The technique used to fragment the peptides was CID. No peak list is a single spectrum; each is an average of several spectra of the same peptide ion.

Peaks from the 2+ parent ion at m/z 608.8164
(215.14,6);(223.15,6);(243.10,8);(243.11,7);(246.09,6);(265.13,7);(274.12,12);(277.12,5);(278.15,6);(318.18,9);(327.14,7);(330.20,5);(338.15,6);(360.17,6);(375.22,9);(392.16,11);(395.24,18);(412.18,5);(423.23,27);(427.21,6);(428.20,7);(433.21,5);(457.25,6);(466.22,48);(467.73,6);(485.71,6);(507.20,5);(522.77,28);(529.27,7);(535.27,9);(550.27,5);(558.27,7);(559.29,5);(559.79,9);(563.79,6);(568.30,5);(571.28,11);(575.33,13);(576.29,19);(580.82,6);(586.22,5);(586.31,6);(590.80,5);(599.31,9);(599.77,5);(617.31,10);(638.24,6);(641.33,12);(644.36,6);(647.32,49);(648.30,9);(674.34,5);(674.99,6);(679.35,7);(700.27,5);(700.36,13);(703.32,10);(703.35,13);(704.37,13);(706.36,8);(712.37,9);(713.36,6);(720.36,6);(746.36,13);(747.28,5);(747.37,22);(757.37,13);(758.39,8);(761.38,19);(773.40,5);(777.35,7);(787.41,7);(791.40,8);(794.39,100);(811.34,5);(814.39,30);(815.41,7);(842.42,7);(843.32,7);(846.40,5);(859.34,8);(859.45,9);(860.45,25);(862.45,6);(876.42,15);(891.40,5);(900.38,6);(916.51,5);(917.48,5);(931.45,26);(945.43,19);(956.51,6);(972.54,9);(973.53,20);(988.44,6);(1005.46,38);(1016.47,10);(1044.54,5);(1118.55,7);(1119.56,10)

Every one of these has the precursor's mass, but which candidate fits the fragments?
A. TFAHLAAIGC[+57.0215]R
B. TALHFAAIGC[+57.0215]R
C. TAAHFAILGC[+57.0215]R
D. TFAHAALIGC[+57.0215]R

TALHFAAIGC[+57.0215]R, listed as B.

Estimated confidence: 99%
Peak annotations: y7 (794.39); y6 (647.32); y8^2 (466.22); y9^2 (522.77); b4 (423.23); y8 (931.45); y5 (576.29); a4 (395.24); b6 (641.33); y3 (392.16); b7 (712.37); y7-NH3 (777.35); internal HFAA (427.21); y9 (1044.54)